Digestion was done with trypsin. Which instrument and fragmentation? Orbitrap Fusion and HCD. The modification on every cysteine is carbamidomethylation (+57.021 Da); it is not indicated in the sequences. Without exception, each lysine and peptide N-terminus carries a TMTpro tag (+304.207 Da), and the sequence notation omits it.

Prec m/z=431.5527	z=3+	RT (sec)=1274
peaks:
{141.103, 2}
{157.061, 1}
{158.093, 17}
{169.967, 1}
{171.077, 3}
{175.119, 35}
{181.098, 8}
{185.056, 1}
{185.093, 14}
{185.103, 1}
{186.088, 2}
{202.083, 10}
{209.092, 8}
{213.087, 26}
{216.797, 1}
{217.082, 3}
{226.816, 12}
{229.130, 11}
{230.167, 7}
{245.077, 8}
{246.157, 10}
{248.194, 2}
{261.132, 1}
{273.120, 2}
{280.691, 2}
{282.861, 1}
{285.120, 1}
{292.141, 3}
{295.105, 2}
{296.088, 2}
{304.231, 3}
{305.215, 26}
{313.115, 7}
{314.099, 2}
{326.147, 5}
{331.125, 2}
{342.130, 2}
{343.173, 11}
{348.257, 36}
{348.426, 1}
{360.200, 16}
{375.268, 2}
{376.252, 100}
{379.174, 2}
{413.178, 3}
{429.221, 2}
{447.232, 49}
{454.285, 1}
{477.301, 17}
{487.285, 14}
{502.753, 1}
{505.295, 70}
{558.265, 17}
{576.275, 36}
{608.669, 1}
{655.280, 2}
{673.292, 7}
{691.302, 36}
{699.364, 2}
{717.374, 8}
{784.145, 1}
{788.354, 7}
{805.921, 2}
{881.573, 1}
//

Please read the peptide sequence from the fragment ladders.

Precursor m/z = 431.5527, charge = 3+, neutral mass = 1291.636 Da.

y fragments, read from the C-terminus, starting with one water and one proton (19.018):
y1 175.119: +156.101 = R
y2 246.157: +71.038 = A
y3 360.200: +114.043 = N
y4 447.232: +87.032 = S
y5 576.275: +129.043 = E
y6 691.302: +115.027 = D
y7 788.354: +97.052 = P
Remainder from the last y ion to MH+: 504.29 = a mass that would fit A + E, after taking off the terminal +304.21

b ions, from the N-terminus, starting at a proton (1.007):
b1 376.252: +375.245 = A with the terminal +304.21
b2 505.295: +129.043 = E
b4 717.374: +212.079 = a mass that would fit D + P

We match the spectrum to AEPDESNAR, calculated mass 1291.633 Da.

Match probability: 99%
What each peak is:
| m/z | ion |
|---|---|
| 175.12 | y1+ |
| 246.16 | y2+ |
| 360.20 | y3+ |
| 447.23 | y4+ |
| 576.28 | y5+ |
| 691.30 | y6+ |
| 788.35 | y7+ |
| 376.25 | b1+ |
| 505.30 | b2+ |
| 717.37 | b4+ |
| 158.09 | y1-NH3+ |
| 229.13 | y2-NH3+ |
| 343.17 | y3-NH3+ |
| 429.22 | y4-H2O+ |
| 558.27 | y5-H2O+ |
| 673.29 | y6-H2O+ |
| 487.29 | b2-H2O+ |
| 699.36 | b4-H2O+ |
| 348.26 | a1+ |
| 477.30 | a2+ |
| 185.09 | int PD-CO |
| 186.09 | int NA |
| 202.08 | int SN |
| 213.09 | int PD |
| 217.08 | int ES |
| 245.08 | int DE |
| 273.12 | int SNA |
| 313.12 | int ESN-H2O |
| 331.13 | int ESN |
| 342.13 | int EPD |
| 305.22 | tag ion |